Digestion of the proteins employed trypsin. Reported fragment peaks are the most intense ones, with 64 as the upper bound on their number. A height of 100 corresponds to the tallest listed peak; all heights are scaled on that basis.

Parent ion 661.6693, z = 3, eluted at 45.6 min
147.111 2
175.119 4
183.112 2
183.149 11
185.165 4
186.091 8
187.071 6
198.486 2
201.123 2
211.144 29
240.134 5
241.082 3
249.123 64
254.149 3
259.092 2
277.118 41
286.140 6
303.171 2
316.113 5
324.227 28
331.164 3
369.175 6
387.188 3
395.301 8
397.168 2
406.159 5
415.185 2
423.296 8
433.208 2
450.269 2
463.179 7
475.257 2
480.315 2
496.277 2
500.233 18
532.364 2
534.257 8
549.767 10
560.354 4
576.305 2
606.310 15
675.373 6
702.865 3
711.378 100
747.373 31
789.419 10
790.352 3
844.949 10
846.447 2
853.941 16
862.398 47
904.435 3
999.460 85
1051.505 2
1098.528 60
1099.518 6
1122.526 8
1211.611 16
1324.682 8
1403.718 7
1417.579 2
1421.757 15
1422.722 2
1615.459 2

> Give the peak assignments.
{"y1 +R": 175.12, "y4 +TAQ": 475.26, "y5 +T": 576.31, "y7 +GN": 747.37, "y8 +D": 862.40, "y9 +H": 999.46, "y9^2": 500.23, "y10 +V": 1098.53, "y10^2": 549.77, "y11 +I": 1211.61, "y11^2": 606.31, "y12 +L": 1324.68, "y13 +P": 1421.76, "y13^2": 711.38, "y15^2 +GV": 789.42, "y16^2 +E": 853.94, "b2 +FE": 277.12, "b3 +E": 406.16, "b4 +G": 463.18, "y13-NH3^2": 702.87, "a2": 249.12, "PL-CO internal": 183.15, "EG internal": 187.07, "PL internal": 211.14, "EE-H2O internal": 241.08, "GVP internal": 254.15, "EE internal": 259.09, "EGV internal": 286.14, "EEG internal": 316.11, "PLI internal": 324.23, "EEGV internal": 415.19, "VPLI internal": 423.30, "PLIVH internal": 560.35}

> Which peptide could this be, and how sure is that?
FEEGVPLIVHDGNTTAQR
Estimated probability: 0.99
Could also be: -